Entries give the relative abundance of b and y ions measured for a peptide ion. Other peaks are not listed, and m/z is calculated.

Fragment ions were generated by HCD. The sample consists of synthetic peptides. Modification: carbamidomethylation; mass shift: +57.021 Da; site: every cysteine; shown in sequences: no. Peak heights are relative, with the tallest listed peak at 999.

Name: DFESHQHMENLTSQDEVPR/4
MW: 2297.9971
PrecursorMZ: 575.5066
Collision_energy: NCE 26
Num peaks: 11
272.172 489 y2
371.240 301 y3
372.188 140 y6++
500.283 366 y4
615.310 907 y5
628.243 999 b10++
684.786 841 b11++
735.309 210 b12++
743.368 200 y6
778.825 165 b13++
830.400 307 y7

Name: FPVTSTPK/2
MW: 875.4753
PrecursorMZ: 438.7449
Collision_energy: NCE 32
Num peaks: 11
147.113 74 y1
244.166 579 y2
245.128 159 b2
344.197 26 b3
345.213 64 y3
365.211 999 y7++
432.245 82 y4
445.245 15 b4
533.293 791 y5
632.361 685 y6
729.414 374 y7

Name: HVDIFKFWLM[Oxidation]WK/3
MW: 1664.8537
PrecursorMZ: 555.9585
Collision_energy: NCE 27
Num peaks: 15
147.113 162 y1
237.135 598 b2
352.162 351 b3
444.242 227 b7++
463.733 140 y6++
465.246 468 b4
527.781 203 y7++
537.282 206 b8++
593.312 559 y4
612.314 999 b5
715.370 970 y10++
740.409 217 b6
764.905 454 y11++
779.391 973 y5
926.459 922 y6

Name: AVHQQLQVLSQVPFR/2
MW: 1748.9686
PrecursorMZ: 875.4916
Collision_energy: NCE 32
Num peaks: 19
175.119 434 y1
308.172 999 b3
419.240 756 y3
436.230 413 b4
518.309 253 y4
564.289 427 b5
677.373 296 b6
733.399 422 y6
790.439 875 y13++
805.432 254 b7
846.483 428 y7
904.500 213 b8
945.552 484 y8
1017.584 118 b9
1073.610 688 y9
1186.694 600 y10
1314.753 899 y11
1331.743 132 b12
1442.811 663 y12

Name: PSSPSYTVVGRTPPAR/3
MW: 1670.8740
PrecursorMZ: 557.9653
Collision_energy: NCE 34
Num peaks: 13
175.119 229 y1
185.092 206 b2
272.124 55 b3
369.177 27 b4
440.262 65 y4
476.788 43 y9++
527.312 89 y10++
541.309 35 y5
608.844 144 y11++
652.359 231 y12++
700.886 954 y13++
744.402 734 y14++
787.918 999 y15++

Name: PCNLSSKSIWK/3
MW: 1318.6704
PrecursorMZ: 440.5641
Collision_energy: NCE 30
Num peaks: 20
147.113 999 y1
258.091 503 b2
333.192 748 y2
372.134 919 b3
374.721 74 y6++
418.237 52 y7++
437.708 82 b8++
446.276 141 y3
485.218 469 b4
494.250 57 b9++
533.308 746 y4
572.250 82 b5
587.290 61 b10++
611.816 576 y10++
661.403 190 y5
748.435 292 y6
787.377 61 b7
835.467 463 y7
874.409 46 b8
948.551 133 y8

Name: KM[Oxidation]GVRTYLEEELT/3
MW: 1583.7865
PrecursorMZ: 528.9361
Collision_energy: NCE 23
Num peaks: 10
120.066 377 y1
233.150 74 y2
483.266 16 b8++
547.787 50 b9++
612.308 130 b10++
676.829 999 b11++
733.361 824 y6
733.371 824 b12++
965.524 5 b8
1352.651 4 b11

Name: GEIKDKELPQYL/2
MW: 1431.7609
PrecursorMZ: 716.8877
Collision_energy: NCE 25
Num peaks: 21
132.102 17 y1
187.071 103 b2
295.165 272 y2
300.155 85 b3
423.224 41 y3
505.779 19 b9++
520.277 843 y4
543.277 83 b5
567.314 129 y9++
569.809 469 b10++
623.856 386 y10++
633.361 75 y5
651.340 999 b11++
671.372 52 b6
800.415 102 b7
890.498 80 y7
913.499 980 b8
1005.525 236 y8
1010.552 59 b9
1133.620 144 y9
1138.610 242 b10

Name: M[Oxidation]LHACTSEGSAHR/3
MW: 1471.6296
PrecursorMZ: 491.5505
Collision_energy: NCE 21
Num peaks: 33
156.593 19 y2++
175.119 63 y1
192.111 15 y3++
235.627 70 y4++
261.127 56 b2
264.138 336 y5++
312.178 100 y2
315.130 36 b5++
328.659 132 y6++
365.654 91 b6++
372.175 111 y7++
383.215 169 y3
398.186 42 b3
409.170 122 b7++
422.699 32 y8++
469.223 35 b4
473.691 161 b8++
502.202 123 b9++
527.268 999 y5
538.233 112 y10++
545.718 40 b10++
606.762 345 y11++
629.253 70 b5
649.766 57 b12++
656.311 385 y6
663.304 35 y12++
730.301 195 b6
743.343 111 y7
817.333 149 b7
844.391 12 y8
946.376 96 b8
1003.397 40 b9
1090.429 12 b10

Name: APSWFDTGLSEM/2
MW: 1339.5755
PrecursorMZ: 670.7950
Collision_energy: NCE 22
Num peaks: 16
150.058 999 y1
169.097 34 b2
279.101 285 y2
366.133 564 y3
442.208 52 b4
479.217 53 y4
536.238 94 y5
589.277 208 b5
637.286 87 y6
704.304 212 b6
752.313 45 y7
805.352 144 b7
862.373 343 b8
975.457 983 b9
1062.489 361 b10
1191.532 653 b11

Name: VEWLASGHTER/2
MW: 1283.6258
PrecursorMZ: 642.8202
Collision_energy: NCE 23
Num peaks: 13
175.119 34 y1
229.118 294 b2
405.209 34 y3
415.198 533 b3
528.282 138 b4
528.765 999 y9++
542.268 52 y4
593.286 165 y10++
599.290 325 y5
686.322 617 y6
757.359 898 y7
870.443 381 y8
1056.522 373 y9

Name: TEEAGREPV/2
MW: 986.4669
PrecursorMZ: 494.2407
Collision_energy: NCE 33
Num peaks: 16
118.086 9 y1
215.139 135 y2
231.098 444 b2
314.674 13 y6++
344.182 7 y3
360.140 70 b3
387.175 3 b7++
431.177 5 b4
435.701 3 b8++
500.283 16 y4
557.304 244 y5
628.341 492 y6
644.300 27 b6
757.384 999 y7
773.342 56 b7
886.427 69 y8

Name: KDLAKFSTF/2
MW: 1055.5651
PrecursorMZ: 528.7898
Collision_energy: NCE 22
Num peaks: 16
166.086 163 y1
244.129 157 b2
267.134 181 y2
354.166 46 y3
357.213 101 b3
428.250 172 b4
446.250 215 b8++
501.234 69 y4
556.345 145 b5
629.329 105 y5
700.366 188 y6
703.414 100 b6
790.446 106 b7
813.451 347 y7
891.493 117 b8
928.477 999 y8